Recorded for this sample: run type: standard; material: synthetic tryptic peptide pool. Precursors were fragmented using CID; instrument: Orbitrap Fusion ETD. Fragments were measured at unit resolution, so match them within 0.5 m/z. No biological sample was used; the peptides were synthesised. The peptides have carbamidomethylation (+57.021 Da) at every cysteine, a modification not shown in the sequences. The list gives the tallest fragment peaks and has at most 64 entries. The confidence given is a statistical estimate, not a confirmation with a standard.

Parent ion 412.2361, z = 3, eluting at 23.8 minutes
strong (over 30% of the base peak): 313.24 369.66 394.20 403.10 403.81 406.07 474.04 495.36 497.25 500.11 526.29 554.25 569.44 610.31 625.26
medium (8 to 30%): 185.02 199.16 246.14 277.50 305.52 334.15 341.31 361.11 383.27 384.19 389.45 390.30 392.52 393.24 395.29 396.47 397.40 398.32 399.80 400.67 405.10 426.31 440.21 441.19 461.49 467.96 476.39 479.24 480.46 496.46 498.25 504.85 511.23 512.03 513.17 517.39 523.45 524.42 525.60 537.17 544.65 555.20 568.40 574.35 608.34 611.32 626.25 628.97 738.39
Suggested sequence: PSGALALANGHVK (confident, 99%)
Explained intensity: 45%; Bonds covered: 9 of 12; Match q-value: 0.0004; Observed mass: 1233.686 Da; Order not shown by the fragments: G3-L5, V12-K13
Peaks accounted for: 185.02 is b2; 246.14 is y2; 313.24 is y6^2+; 341.31 is b8^2+; 369.66 is y7^2+; 383.27 is y3; 398.32 is b9^2+; 405.10 is y8^2+; 440.21 is y4; 479.24 is b6-H2O; 495.36 is b11^2+; 497.25 is b6 or y10^2+; 526.29 is y11^2+; 554.25 is y5; 555.20 is y5 M+1; 569.44 is y12^2+; 610.31 is b7; 611.32 is b7 M+1; 625.26 is y6; 626.25 is y6 M+1; 738.39 is y7